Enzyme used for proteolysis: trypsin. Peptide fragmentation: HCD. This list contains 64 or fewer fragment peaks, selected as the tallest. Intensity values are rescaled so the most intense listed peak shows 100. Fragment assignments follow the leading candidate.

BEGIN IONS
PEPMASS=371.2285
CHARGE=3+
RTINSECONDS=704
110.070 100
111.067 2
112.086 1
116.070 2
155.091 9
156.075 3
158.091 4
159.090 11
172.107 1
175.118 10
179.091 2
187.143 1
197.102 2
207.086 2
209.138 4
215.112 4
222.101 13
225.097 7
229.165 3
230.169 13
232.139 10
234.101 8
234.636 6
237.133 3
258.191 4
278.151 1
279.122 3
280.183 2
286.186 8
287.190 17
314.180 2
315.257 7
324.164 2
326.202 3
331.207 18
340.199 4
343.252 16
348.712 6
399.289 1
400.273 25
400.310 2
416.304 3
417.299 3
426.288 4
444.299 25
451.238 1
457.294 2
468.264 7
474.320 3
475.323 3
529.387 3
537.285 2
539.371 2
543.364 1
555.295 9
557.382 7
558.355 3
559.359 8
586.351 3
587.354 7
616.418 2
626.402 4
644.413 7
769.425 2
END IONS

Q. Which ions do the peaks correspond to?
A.
- 110.070: Imm-H
- 444.299: b2
- 331.207: y3
- 343.252: b1
- 230.169: whole tag
- 232.139: y2
- 175.118: y1
- 555.295: y5
- 644.413: b4
- 315.257: a1
- 468.264: y4
- 225.097: internal-SH
- 557.382: b3
- 234.636: y4++
- 209.138: internal-HV-CO
- 215.112: y2-NH3
- 158.091: y1-NH3
- 426.288: b2-H2O
- 626.402: b4-H2O
- 237.133: internal-HV
- 529.387: a3
- 416.304: a2
- 197.102: internal-SH-CO
- 537.285: y5-H2O
- 324.164: internal-SHV
- 616.418: a4
- 769.425: y7
- 314.180: y3-NH3
- 539.371: b3-H2O
- 207.086: internal-SH-H2O
- 112.086: Imm-R-NH3
- 451.238: y4-NH3
- 278.151: y5++

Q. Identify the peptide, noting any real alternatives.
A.
1) (tmt)-ITISHVGR [0.99]

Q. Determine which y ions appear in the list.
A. y1, y2, y3, y4, y5 and y7.

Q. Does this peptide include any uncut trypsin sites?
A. None.

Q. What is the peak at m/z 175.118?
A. Peak m/z 175.118 -> y1: the last residue (R), charge 1+.

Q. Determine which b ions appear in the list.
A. b1, b2, b3 and b4.